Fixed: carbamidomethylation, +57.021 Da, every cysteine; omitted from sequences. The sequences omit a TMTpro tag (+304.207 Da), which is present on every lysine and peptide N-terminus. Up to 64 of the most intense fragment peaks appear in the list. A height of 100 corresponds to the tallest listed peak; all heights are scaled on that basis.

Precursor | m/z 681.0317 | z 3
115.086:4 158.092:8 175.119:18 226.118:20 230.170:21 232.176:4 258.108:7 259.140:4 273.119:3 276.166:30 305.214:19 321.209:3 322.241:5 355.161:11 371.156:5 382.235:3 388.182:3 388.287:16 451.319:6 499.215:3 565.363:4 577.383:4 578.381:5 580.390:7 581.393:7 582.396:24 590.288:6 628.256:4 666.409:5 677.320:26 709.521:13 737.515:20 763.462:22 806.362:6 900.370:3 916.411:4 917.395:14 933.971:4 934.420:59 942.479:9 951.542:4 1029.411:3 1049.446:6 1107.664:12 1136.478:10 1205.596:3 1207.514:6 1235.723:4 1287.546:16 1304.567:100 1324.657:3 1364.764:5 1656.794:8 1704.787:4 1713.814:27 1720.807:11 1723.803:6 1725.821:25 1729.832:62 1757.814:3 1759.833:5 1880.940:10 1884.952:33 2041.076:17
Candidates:
* KPASDQESGQETR: 0.99
PTMs: only the fixed ones; Chemical formula: C72[13C]14H143N21[15N]4O31; Mass error: -0.0 ppm; Protein's organism: Mus musculus; Observed mass: 2040.073 Da
What each peak is:
ion	m/z
y1-NH3	158.092
y1	175.119
int(QE)	258.108
y2-NH3	259.140
int(SGQ)	273.119
y2	276.166
tag ion	305.214
int(PASD)	371.156
y3-NH3	388.182
int(PASDQ)	499.215
y5	590.288
int(PASDQE)	628.256
y6	677.320
a1	709.521
b1	737.515
y7	806.362
y8-H2O	916.411
y8-NH3	917.395
y8	934.420
y9	1049.446
b5	1107.664
y10	1136.478
y11	1207.514
b6	1235.723
y12-NH3	1287.546
y12	1304.567
b7	1364.764
precursor	2041.076

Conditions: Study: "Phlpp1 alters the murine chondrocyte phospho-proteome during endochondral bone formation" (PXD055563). The sample analysed here came from Mus musculus. The digest was prepared with trypsin. The mass spectrometer was Orbitrap Fusion Lumos.